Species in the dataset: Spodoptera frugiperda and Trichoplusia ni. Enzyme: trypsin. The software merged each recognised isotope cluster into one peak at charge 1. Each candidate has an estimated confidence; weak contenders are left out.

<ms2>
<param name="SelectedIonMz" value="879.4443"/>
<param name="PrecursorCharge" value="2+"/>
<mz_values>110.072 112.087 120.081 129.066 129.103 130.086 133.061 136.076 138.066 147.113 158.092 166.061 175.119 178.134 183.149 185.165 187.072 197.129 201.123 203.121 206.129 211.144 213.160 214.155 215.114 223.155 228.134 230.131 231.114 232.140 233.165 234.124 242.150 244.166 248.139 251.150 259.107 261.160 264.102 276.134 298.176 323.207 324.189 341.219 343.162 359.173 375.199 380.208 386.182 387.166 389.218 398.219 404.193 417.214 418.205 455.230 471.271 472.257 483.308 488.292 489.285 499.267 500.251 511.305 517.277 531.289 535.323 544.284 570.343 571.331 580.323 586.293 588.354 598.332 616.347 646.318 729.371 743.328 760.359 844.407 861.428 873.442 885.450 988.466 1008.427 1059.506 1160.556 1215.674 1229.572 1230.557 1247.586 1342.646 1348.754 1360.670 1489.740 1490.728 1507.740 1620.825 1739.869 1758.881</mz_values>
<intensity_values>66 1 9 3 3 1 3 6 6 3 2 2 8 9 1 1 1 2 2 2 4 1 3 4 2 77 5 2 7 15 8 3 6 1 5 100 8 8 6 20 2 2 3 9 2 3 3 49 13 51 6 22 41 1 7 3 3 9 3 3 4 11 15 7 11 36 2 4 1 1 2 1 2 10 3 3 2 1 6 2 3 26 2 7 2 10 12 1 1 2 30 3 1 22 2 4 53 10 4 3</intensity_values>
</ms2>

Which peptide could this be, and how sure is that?
HLFLSTADINDIGEGR (confidence 0.99)

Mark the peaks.
175.119	y1
232.140	y2
418.205	y4
531.289	y5
646.318	y6
760.359	y7
873.442	y8
988.466	y9
1059.506	y10
1160.556	y11
1247.586	y12
1360.670	y13
1507.740	y14
1620.825	y15
251.150	b2
398.219	b3
511.305	b4
598.332	b5
885.450	b8
158.092	y1-NH3
215.114	y2-NH3
743.328	y7-NH3
1229.572	y12-H2O
1230.557	y12-NH3
1489.740	y14-H2O
380.208	b3-H2O
580.323	b5-H2O
223.155	a2
483.308	a4
570.343	a5
187.072	int(AD)
201.123	int(LS)
228.134	int(IN)
233.165	int(LF-CO)
261.160	int(LF)
343.162	int(DIN)
110.072	imm. H
112.087	imm. R-NH3
120.081	imm. F